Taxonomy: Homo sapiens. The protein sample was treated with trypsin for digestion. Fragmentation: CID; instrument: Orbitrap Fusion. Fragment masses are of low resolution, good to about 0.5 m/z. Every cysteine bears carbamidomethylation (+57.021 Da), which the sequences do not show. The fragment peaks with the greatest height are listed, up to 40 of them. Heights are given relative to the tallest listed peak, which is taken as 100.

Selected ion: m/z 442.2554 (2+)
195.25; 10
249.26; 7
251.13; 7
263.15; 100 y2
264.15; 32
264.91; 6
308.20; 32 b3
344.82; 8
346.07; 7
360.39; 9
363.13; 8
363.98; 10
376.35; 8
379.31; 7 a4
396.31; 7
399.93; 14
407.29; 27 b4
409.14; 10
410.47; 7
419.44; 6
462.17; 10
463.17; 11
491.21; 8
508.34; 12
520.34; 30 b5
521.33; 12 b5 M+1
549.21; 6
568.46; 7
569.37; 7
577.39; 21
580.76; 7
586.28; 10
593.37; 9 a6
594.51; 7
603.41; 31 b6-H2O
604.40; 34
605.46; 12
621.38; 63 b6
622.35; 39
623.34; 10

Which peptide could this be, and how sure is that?
#1 GHLVLTPF [confident]

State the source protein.
Zinc finger protein 48 (ZNF48, Q96MX3), residues 592 to 599.

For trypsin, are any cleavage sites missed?
No missed cleavages.

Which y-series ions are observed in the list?
y2.

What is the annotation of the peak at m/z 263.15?
The identity of the m/z 263.15 peak is y2: the last 2 residues (PF), charge 1+.